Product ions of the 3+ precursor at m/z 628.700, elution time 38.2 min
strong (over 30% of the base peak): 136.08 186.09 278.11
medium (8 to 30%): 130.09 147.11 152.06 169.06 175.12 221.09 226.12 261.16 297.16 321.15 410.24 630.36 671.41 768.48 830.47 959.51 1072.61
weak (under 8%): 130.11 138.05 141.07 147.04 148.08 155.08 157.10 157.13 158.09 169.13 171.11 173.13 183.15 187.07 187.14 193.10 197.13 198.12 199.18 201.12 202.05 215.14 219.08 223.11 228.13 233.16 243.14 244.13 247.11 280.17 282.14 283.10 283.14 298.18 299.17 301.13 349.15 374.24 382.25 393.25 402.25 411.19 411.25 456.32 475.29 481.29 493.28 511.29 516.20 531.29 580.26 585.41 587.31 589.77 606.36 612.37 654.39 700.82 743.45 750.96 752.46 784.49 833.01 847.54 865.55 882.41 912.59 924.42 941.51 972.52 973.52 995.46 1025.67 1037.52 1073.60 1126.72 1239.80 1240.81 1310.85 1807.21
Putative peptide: YGGAPQALTLKLPVTINK
ID confidence: strong, 90%
Calculated monoisotopic mass: 1883.0880 Da; Share of listed intensity explained: 64%; Protein match: AP-2 complex subunit alpha-1 (AP2A1, O95782); Taxon: Homo sapiens; Neutral mass: 1883.078 Da
Peaks accounted for:
147.11 y1+
261.16 y2+
374.24 y3+
475.29 y4+
671.41 y6+
784.49 y7+
912.59 y8+
1025.67 y9+
1126.72 y10+
1239.80 y11+
1310.85 y12+
768.48 y14++
221.09 b2+
278.11 b3+
349.15 b4+
972.52 b10+
130.09 y1-NH3+
244.13 y2-NH3+
193.10 a2+
321.15 a4+
169.13 int PV-CO
173.13 int VT-CO
186.09 int GGA
187.14 int LT-CO
197.13 int PV
198.12 int PQ-CO
201.12 int VT
215.14 int LT
226.12 int PQ
228.13 int IN
280.17 int PVT-H2O
283.14 int GGAP
297.16 int APQ
298.18 int PVT
410.24 int PQAL
456.32 int LTLK
511.29 int PQALT
136.08 Y immonium

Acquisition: In terms of species, the sample is from Homo sapiens. Conditions of this sample: material: lung tissue; clinical group: lung squamous cell carcinoma tumor; method: label-free LC-MS/MS, Q Exactive, basic reversed-phase fractionation; fraction: bRPLC fraction 04. Digested with trypsin. The technique used to fragment the peptides was HCD.